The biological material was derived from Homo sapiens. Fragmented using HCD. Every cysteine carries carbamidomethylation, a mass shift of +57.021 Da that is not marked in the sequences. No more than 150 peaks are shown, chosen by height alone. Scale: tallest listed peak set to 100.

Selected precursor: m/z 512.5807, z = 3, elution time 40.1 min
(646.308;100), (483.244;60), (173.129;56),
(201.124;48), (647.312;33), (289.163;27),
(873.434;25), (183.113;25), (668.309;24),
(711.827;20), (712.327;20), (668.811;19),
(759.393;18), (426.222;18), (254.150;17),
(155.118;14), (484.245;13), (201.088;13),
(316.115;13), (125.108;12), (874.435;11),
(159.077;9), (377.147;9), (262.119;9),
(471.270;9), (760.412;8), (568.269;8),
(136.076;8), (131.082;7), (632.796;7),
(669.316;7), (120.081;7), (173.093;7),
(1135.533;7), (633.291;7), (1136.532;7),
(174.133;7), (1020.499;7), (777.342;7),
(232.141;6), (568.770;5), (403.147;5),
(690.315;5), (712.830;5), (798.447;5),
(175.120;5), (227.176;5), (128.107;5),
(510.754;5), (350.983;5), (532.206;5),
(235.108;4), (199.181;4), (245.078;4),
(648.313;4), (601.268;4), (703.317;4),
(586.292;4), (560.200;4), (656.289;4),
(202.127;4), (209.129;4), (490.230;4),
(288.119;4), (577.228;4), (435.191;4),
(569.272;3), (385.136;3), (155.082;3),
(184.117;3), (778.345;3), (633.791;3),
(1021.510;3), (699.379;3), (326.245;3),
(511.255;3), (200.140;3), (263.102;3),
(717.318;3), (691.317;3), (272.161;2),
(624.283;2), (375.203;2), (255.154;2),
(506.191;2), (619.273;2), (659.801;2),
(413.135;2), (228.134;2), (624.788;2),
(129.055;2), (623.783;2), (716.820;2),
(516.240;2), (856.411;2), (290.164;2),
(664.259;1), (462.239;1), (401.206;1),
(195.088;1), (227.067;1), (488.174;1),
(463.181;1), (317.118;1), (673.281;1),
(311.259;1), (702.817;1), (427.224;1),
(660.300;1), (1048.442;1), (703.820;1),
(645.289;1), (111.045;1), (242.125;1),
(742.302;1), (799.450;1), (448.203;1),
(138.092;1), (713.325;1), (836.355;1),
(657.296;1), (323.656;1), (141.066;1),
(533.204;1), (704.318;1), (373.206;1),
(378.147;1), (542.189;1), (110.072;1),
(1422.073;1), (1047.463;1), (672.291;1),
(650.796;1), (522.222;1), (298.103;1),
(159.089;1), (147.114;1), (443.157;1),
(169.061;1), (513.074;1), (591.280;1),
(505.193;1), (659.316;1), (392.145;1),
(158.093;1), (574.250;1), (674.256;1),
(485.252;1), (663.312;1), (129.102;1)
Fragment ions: 646.308 [y6] | 483.244 [y5] | 173.129 [a2] | 201.124 [b2] | 647.312 [y6 M+1] | 289.163 [y3] | 873.434 [y8] | 183.113 [b2-H2O] | 668.309 [y12++] | 711.827 [y13++] | 712.327 [y13++ M+1] | 668.811 [y12++ M+1] | 759.393 [y7] | 426.222 [y4] | 254.150 [b3-H2O] | 484.245 [y5 M+1] | 201.088 [internal-AE] | 316.115 [internal-AED] | 874.435 [y8 M+1] | 159.077 [internal-SA] | 377.147 [internal-DFN] | 262.119 [internal-FN] | 568.269 [y10++] | 136.076 [immonium Y] | 131.082 [internal-SA-CO] | 632.796 [y11++] | 669.316 [y12++ M+2] | 120.081 [immonium F] | 173.093 [internal-AE-CO] | 1135.533 [y10] | 633.291 [y11++ M+1] | 1136.532 [y10 M+1] | 174.133 [a2 M+1] | 1020.499 [y9] | 777.342 [b7] | 232.141 [y2] | 568.770 [y10++ M+1] | 403.147 [internal-SAED] | 712.830 [y13++ M+2] | 175.120 [y1] | 510.754 [y9++] | 235.108 [internal-DF-CO] | 245.078 [internal-ED] | 648.313 [y6 M+2] | 703.317 [y13-NH3++] | 202.127 [b2 M+1] | 490.230 [internal-DFNI] | 288.119 [internal-SAE] | 569.272 [y10++ M+2] | 184.117 [b2-H2O M+1] | 778.345 [b7 M+1] | 633.791 [y11++ M+2] | 1021.510 [y9 M+1] | 511.255 [y9++ M+1] | 200.140 [internal-NI-CO] | 263.102 [internal-DF] | 272.161 [b3] | 624.283 [y11-H2O++ M+1] | 375.203 [internal-FNI] | 255.154 [b3-H2O M+1] | 506.191 [internal-EDFN] | 659.801 [y12-NH3++] | 228.134 [internal-NI] | 624.788 [y11-H2O++ M+2] | 623.783 [y11-H2O++] | 856.411 [y8-NH3] | 290.164 [y3 M+1] | 401.206 [b4] | 195.088 [internal-GH] | 227.067 [internal-ED-H2O] | 463.181 [internal-AEDF] | 317.118 [internal-AED M+1] | 702.817 [y13-H2O++] | 427.224 [y4 M+1] | 660.300 [y12-NH3++ M+1] | 703.820 [y13-NH3++ M+1] | 645.289 [b6-H2O] | 242.125 [y5++] | 323.656 [y6++] | 141.066 [internal-SA-H2O] | 704.318 [y13-NH3++ M+2] | 373.206 [a4] | 378.147 [internal-DFN M+1] | 110.072 [immonium H] | 298.103 [internal-AED-H2O] | 392.145 [internal-EDF] | 158.093 [y1-NH3] | 485.252 [y5 M+2]
Interpretation: LSAEDFNIYGHGGR
Reliability: very strong
Mods: none | Calculated mass: 1534.7165 Da | Cleavages seen: 13 of 13 | Source protein: Transmembrane protein adipocyte-associated 1 (TPRA1, Q86W33) | Residues: 178-191 | Protein's organism: Homo sapiens | Neutral mass: 1534.720 Da